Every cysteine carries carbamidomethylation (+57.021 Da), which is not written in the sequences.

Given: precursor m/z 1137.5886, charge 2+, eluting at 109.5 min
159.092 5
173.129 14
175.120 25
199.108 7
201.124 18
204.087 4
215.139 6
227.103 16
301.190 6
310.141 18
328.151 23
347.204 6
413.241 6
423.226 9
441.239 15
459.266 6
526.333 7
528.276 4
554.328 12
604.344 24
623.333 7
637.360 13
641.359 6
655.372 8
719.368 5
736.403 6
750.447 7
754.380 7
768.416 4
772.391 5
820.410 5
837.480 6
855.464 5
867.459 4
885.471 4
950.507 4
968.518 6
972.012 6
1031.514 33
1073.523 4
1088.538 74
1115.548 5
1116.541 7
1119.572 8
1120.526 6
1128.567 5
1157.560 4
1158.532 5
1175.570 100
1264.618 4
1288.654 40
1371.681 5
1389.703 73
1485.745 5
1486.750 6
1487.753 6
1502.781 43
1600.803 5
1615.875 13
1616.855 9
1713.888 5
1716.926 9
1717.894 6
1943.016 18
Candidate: SLMPETLLTLSGPNTDSGLTAR
Match confidence: near certain
Theoretical neutral mass: 2273.1573 Da | Mass error: +2.3 ppm | Share of listed intensity explained: 75% | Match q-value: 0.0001 | Protein: Xaa-Pro dipeptidase (A0A8R2M4C2) | Species: Bombyx mori
Assigned peaks:
y1: 175.120
y3: 347.204
y6: 604.344
y7: 719.368
y10: 1031.514
y11: 1088.538
y12: 1175.570
y13: 1288.654
y14: 1389.703
y15: 1502.781
y16: 1615.875
y17: 1716.926
y19: 1943.016
y19^2: 972.012
b2: 201.124
b7: 772.391
b8: 885.471
y12-H2O: 1157.560
y12-NH3: 1158.532
y14-H2O: 1371.681
b7-H2O: 754.380
b9-H2O: 968.518
a2: 173.129
int(PE-CO): 199.108
int(TL): 215.139
int(PE): 227.103
int(PET-H2O): 310.141
int(PET): 328.151
int(PETL): 441.239
int(PETLLT): 655.372

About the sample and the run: Organism of origin: Bombyx mori. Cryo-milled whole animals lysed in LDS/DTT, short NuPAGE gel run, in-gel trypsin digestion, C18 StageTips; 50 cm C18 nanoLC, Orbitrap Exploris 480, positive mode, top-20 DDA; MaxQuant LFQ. Conditions of this sample: material: whole animal; time: pupa, day 3 post-pupation; stage: pupa. Proteolytic enzyme: trypsin. These are HCD spectra acquired on Orbitrap Exploris 480.